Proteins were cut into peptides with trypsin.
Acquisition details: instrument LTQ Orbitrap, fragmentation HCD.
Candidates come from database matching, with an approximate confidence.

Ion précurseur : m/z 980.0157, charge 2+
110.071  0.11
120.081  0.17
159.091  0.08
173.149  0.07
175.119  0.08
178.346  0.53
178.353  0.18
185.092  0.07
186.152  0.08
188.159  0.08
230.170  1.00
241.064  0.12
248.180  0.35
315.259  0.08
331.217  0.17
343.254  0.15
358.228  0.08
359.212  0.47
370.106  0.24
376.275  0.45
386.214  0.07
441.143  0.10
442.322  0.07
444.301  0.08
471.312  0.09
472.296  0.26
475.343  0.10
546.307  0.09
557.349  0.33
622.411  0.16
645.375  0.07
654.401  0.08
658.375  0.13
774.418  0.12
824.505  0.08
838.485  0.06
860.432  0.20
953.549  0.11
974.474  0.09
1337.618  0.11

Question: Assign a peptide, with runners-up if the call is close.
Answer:
  [TMT6plex]-ELWSDNFTDFVK[TMT6plex], 99%

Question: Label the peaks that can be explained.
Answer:
120.081 immonium F
159.091 immonium W
230.170 tag ion
331.217 a1+
359.212 b1+
376.275 y1+
444.301 a2+
472.296 b2+
475.343 y2+
622.411 y3+
658.375 b3+
838.485 y5+
860.432 b5+
974.474 b6+
1337.618 b9+

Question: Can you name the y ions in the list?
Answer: y1, y2, y3 and y5.

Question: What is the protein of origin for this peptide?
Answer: Serine/threonine-protein kinase 4 (STK4, Q13043, Homo sapiens), residues 248 to 259.

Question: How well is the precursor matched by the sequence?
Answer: Against the calculated m/z of 980.0168, the error is -1.2 ppm.

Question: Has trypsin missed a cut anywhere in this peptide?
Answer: No site was missed.